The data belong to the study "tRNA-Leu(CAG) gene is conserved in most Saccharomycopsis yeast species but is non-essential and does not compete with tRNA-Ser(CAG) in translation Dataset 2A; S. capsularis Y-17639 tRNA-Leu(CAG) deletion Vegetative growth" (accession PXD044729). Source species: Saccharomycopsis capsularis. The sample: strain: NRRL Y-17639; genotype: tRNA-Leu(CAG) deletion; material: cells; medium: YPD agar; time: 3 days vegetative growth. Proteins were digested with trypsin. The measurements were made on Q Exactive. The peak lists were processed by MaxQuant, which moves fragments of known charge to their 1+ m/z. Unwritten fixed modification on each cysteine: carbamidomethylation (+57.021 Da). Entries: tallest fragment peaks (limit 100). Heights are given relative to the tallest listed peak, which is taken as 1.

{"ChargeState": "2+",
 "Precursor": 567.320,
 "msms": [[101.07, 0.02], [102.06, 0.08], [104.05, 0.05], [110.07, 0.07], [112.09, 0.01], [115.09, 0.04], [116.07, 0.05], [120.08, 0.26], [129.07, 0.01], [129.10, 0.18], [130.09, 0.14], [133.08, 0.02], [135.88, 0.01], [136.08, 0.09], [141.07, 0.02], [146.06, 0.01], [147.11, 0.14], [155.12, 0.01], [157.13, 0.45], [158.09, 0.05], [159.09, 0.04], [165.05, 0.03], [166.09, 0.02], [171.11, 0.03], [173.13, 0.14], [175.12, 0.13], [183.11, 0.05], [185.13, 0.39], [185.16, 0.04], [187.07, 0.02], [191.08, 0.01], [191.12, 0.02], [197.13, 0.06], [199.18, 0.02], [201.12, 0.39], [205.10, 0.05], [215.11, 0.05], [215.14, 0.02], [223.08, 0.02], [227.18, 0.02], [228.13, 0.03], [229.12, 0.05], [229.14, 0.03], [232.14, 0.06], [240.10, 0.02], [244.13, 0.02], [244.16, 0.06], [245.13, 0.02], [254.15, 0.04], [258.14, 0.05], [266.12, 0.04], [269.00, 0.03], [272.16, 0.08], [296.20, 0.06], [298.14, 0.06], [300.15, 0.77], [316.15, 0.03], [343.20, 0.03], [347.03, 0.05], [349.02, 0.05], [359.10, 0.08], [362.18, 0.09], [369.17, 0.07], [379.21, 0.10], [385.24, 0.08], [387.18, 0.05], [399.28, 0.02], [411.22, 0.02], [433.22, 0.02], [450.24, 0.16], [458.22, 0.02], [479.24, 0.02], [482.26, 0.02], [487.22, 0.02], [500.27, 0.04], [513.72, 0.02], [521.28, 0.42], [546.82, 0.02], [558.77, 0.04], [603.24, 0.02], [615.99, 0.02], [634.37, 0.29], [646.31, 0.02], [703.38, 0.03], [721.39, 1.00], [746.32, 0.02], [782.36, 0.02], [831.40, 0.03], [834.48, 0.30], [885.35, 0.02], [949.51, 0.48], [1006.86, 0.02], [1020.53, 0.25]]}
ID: no confident match